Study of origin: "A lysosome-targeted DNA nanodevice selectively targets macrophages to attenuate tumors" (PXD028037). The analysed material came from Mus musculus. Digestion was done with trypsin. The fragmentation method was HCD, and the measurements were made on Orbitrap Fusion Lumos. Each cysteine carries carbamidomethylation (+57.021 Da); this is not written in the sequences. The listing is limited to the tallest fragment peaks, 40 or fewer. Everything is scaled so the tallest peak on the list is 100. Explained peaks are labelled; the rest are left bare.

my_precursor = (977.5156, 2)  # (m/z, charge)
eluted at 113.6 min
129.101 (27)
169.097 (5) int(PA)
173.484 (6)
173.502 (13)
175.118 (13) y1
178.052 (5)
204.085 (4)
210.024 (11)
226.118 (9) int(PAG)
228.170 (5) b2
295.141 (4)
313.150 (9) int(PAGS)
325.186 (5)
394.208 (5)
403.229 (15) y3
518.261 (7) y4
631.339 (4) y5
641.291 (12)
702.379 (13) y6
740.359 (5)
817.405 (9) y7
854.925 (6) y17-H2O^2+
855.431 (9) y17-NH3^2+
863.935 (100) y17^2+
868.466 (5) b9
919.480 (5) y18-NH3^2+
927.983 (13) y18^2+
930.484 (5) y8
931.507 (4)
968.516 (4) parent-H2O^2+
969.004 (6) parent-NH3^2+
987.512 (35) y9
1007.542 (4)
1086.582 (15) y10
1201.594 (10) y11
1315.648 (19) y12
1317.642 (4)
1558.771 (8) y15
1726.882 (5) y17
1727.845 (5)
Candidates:
- VKPAGSVNDVGLDALDLDR - 0.99
Modified residues: none
Theoretical neutral mass: 1953.0167 Da
Error: -0.0 ppm
Explained intensity: 74%
Species: Mus musculus
Precursor neutral mass: 1953.017 Da
Residues whose order the peaks leave open: P3-A4, G5-V7, L17-D18